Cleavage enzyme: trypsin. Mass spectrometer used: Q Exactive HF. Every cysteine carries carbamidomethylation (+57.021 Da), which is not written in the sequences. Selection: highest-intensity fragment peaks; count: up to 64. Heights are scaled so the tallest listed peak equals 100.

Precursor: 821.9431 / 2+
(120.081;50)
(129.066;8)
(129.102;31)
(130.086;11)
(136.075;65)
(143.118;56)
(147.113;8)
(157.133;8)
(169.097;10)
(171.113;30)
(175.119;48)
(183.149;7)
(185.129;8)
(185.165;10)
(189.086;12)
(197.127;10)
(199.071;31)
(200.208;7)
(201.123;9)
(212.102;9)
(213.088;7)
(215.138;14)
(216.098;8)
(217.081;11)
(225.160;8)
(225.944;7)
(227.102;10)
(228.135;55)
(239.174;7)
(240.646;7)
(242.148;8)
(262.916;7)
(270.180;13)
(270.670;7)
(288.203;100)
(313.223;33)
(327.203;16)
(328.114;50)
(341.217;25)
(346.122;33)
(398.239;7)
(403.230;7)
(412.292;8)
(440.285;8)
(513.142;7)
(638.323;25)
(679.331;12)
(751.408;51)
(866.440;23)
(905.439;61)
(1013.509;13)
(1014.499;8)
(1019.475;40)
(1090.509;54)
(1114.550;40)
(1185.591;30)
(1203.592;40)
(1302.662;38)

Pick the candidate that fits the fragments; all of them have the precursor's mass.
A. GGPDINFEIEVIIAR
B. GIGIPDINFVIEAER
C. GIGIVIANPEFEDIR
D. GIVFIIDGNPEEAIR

C. Compare the matched b and y ions: 2 for A, 5 for B, 13 for C and 4 for D.

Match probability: 0.99
Interpreted peaks: y2 288.203, y7 905.439, a2 143.118, b3 228.135, y9 1090.509, immonium F 120.081, y1 175.119, y8 1019.475, y10 1203.592, y11 1302.662, a4 313.223, y10-H2O 1185.591, b2 171.113, b4 341.217, internal-GIV 270.180, y5 679.331, internal-PE 227.102, internal-NP 212.102, internal-IA 185.129, a5 412.292, internal-IA-CO 157.133, b5 440.285, y3 403.230, internal-VIAN 398.239